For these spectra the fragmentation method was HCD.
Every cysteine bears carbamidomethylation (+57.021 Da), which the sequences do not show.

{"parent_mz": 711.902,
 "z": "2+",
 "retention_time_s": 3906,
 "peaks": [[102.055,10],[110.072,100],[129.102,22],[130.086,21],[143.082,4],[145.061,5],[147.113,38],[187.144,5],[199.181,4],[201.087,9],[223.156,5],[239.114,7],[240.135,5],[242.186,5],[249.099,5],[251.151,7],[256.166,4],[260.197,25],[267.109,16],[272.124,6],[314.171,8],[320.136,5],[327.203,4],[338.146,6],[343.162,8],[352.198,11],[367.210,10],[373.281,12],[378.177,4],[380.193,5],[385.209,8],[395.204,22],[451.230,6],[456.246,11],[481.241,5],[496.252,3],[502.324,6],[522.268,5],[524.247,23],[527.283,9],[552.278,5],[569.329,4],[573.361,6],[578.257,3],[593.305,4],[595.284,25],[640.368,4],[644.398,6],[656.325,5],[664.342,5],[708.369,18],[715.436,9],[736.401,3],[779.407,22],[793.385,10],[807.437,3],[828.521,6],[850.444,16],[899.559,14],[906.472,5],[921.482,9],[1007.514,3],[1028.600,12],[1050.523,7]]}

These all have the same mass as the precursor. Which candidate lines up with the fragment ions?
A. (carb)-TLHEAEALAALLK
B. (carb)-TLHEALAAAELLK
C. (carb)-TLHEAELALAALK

B - (carb)-TLHEALAAAELLK.

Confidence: high
What each peak is: E immonium = 102.055 | H immonium = 110.072 | y1-H2O = 129.102 | y1-NH3 = 130.086 | int(AA) = 143.082 | b1 = 145.061 | y1 = 147.113 | int(EA) = 201.087 | int(LH-CO) = 223.156 | int(HE-CO) = 239.114 | b2-H2O = 240.135 | y2-H2O = 242.186 | int(HE-H2O) = 249.099 | int(LH) = 251.151 | int(ALA) = 256.166 | y2 = 260.197 | int(HE) = 267.109 | int(AAE) = 272.124 | int(EAL) = 314.171 | int(HEA-H2O) = 320.136 | int(ALAA) = 327.203 | int(HEA) = 338.146 | int(AAAE) = 343.162 | a3 = 367.210 | y3 = 373.281 | int(LHE) = 380.193 | int(EALA) = 385.209 | b3 = 395.204 | int(LHEA) = 451.230 | a4 = 496.252 | y4 = 502.324 | b4 = 524.247 | y5 = 573.361 | b5 = 595.284 | y6 = 644.398 | b6 = 708.369 | y7 = 715.436 | b7 = 779.407 | y8 = 828.521 | b8 = 850.444 | y9 = 899.559 | b9 = 921.482 | y10 = 1028.600 | b10 = 1050.523